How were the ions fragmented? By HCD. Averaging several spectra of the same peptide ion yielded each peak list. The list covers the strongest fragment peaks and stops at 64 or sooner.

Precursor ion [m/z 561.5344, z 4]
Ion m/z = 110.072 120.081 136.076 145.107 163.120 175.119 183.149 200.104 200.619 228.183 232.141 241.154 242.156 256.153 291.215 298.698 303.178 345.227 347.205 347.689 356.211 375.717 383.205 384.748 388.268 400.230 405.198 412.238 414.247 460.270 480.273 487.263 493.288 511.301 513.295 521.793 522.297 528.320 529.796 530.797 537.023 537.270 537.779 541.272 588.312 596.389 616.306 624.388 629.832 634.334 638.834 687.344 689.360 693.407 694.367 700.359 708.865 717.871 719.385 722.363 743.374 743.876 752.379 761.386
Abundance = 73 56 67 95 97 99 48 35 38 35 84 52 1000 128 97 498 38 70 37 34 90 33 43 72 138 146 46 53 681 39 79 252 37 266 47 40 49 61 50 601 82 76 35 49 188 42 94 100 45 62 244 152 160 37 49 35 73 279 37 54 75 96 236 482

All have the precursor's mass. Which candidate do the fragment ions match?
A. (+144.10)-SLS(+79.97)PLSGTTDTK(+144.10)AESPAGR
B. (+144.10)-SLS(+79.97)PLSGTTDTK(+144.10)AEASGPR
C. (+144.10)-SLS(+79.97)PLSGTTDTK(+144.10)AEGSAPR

A

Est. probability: 98%
Annotated peaks: [(145.107, "cleaved tag"), (175.119, "y1"), (200.619, "y4++"), (232.141, "b1"), (303.178, "y3"), (345.227, "b2"), (383.205, "y4-NH3"), (400.230, "y4"), (414.247, "b3-H3PO4"), (480.273, "y8++"), (487.263, "y5"), (511.301, "b4-H3PO4"), (521.793, "y9-H2O++"), (522.297, "y9-H2O++ isotope"), (530.797, "y9++"), (588.312, "y10++"), (616.306, "y6"), (624.388, "b5-H3PO4"), (629.832, "y11-H2O++"), (638.834, "y11++"), (687.344, "y7"), (689.360, "y12++"), (694.367, "a5"), (708.865, "y13-H2O++"), (717.871, "y13++"), (722.363, "b5"), (752.379, "y14-H2O++"), (761.386, "y14++")]